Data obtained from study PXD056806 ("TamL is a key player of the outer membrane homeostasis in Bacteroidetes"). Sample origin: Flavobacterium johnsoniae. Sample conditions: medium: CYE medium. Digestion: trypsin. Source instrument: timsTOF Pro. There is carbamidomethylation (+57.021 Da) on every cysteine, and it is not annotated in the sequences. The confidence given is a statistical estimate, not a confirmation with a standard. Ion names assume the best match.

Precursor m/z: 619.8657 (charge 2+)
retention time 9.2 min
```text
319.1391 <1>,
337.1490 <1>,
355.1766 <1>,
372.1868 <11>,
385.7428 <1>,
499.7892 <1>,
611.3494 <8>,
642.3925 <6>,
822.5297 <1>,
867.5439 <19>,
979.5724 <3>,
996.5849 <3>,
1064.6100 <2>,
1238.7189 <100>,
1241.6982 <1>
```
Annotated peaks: 642.3925 y6, 385.7428 y7^2 +K, 867.5439 y8 +P, 996.5849 y9 +E, 372.1868 b3 +NKE, 1064.6100 b10, 611.3494 prec-NH3^2, 1238.7189 prec
Match: NKEPKPVTAVR [almost certain]
Formula: C54H95N17O16
Bond coverage: 5 of 10
From protein: Iron complex outermembrane recepter protein (SAMN05444388_10520, A0A1M5NI94)
Residues: 50-60
Precursor neutral mass: 1237.717 Da